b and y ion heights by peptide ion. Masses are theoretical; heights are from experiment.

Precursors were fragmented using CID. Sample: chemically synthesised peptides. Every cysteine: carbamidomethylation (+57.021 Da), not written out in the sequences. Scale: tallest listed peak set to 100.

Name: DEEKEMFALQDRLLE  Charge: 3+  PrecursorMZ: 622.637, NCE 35
261.14 , 6 "y(2)"
387.21 , 4 "y(6)^2"
443.75 , 4 "y(7)^2"
490.71 , 7 "b(8)^2"
530.33 , 4 "y(4)"
547.25 , 9 "b(9)^2"
611.28 , 6 "b(10)^2"
645.36 , 13 "y(5)"
668.79 , 4 "b(11)^2"
746.84 , 11 "b(12)^2"
773.42 , 15 "y(6)"
803.38 , 98 "b(13)^2"
811.42 , 4 "y(13)^2"
859.92 , 100 "b(14)^2"
886.50 , 2 "y(7)"
909.37 , 2 "b(7)"
980.40 , 9 "b(8)"

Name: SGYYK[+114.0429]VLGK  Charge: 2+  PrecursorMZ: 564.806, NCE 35
204.13 , 44 "y(2)"
308.12 , 29 "b(3)"
317.22 , 29 "y(3)"
411.25 , 10 "y(6)^2"
416.29 , 41 "y(4)"
471.19 , 8 "b(4)"
492.78 , 100 "y(7)^2"
521.29 , 13 "y(8)^2"
658.42 , 59 "y(5)"
713.33 , 28 "b(5)"
812.39 , 36 "b(6)"
821.49 , 78 "y(6)"
925.48 , 97 "b(7)"
982.50 , 23 "b(8)"
984.55 , 7 "y(7)"

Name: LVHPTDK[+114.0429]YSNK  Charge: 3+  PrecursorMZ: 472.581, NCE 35
147.11 , 2 "y(1)"
213.16 , 14 "b(2)"
261.16 , 4 "y(2)"
332.18 , 8 "b(6)^2"
348.19 , 35 "y(3)"
350.22 , 34 "b(3)"
377.20 , 51 "y(5)^2"
434.71 , 73 "y(6)^2"
447.27 , 25 "b(4)"
453.25 , 45 "b(7)^2"
485.24 , 1 "y(7)^2"
511.25 , 35 "y(4)"
533.76 , 69 "y(8)^2"
534.78 , 31 "b(8)^2"
548.32 , 5 "b(5)"
578.29 , 4 "b(9)^2"
602.29 , 100 "y(9)^2"
635.31 , 7 "b(10)^2"
651.83 , 56 "y(10)^2"
663.35 , 24 "b(6)"
753.39 , 1 "y(5)"
969.46 , 3 "y(7)"
1066.52 , 2 "y(8)"

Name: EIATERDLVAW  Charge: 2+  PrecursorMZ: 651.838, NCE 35
205.10 , 28 "y(1)"
243.13 , 3 "b(2)"
276.13 , 62 "y(2)"
314.17 , 2 "b(3)"
375.20 , 8 "y(3)"
464.74 , 1 "b(8)^2"
488.29 , 2 "y(4)"
495.26 , 2 "y(8)^2"
514.27 , 7 "b(9)^2"
530.77 , 3 "y(9)^2"
544.26 , 2 "b(5)"
549.79 , 34 "b(10)^2"
587.32 , 1 "y(10)^2"
603.31 , 2 "y(5)"
700.36 , 3 "b(6)"
759.41 , 8 "y(6)"
815.39 , 2 "b(7)"
888.46 , 5 "y(7)"
928.47 , 21 "b(8)"
989.51 , 8 "y(8)"
1027.54 , 100 "b(9)"
1060.54 , 12 "y(9)"
1098.58 , 71 "b(10)"

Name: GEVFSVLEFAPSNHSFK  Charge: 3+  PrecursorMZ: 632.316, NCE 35
187.07 , 3 "b(2)"
286.14 , 7 "b(3)"
408.70 , 4 "y(7)^2"
433.21 , 3 "b(4)"
444.22 , 2 "y(8)^2"
518.27 , 3 "y(4)"
520.24 , 2 "b(5)"
582.28 , 3 "y(10)^2"
619.31 , 2 "b(6)"
638.82 , 3 "y(11)^2"
688.35 , 9 "y(12)^2"
732.39 , 37 "b(7)"
805.40 , 100 "y(14)^2"
816.40 , 5 "y(7)"
854.94 , 91 "y(15)^2"

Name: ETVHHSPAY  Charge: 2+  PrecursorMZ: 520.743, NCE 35
182.08 , 8 "y(1)"
231.10 , 1 "b(2)"
253.12 , 5 "y(2)"
350.17 , 32 "y(3)"
356.16 , 4 "y(6)^2"
394.69 , 5 "b(7)^2"
405.70 , 7 "y(7)^2"
430.21 , 100 "b(8)^2"
437.20 , 14 "y(4)"
456.22 , 6 "y(8)^2"
467.22 , 6 "b(4)"
574.26 , 8 "y(5)"
604.28 , 12 "b(5)"
691.32 , 27 "b(6)"
711.32 , 9 "y(6)"
788.37 , 1 "b(7)"
810.39 , 5 "y(7)"
859.41 , 9 "b(8)"

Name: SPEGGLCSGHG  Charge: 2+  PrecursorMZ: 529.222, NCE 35
185.09 , 16 "b(2)"
213.10 , 5 "y(2)"
270.12 , 6 "y(3)"
314.13 , 21 "b(3)"
315.64 , 3 "y(6)^2"
344.15 , 1 "y(7)^2"
357.15 , 25 "y(4)"
371.16 , 7 "b(4)"
372.66 , 1 "y(8)^2"
428.18 , 11 "b(5)"
437.18 , 10 "y(9)^2"
485.71 , 95 "y(10)^2"
491.71 , 32 "b(10)^2"
517.18 , 36 "y(5)"
541.26 , 8 "b(6)"
630.27 , 18 "y(6)"
687.29 , 38 "y(7)"
701.29 , 5 "b(7)"
744.31 , 100 "y(8)"
788.32 , 2 "b(8)"
845.35 , 3 "b(9)"
873.35 , 43 "y(9)"

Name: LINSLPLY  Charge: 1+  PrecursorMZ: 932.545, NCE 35
295.17 , 4 "y(2)"
341.22 , 5 "b(3)"
392.22 , 57 "y(3)"
428.25 , 36 "b(4)"
505.30 , 6 "y(4)"
541.33 , 100 "b(5)"
592.33 , 2 "y(5)"
638.39 , 8 "b(6)"
706.38 , 5 "y(6)"
751.47 , 31 "b(7)"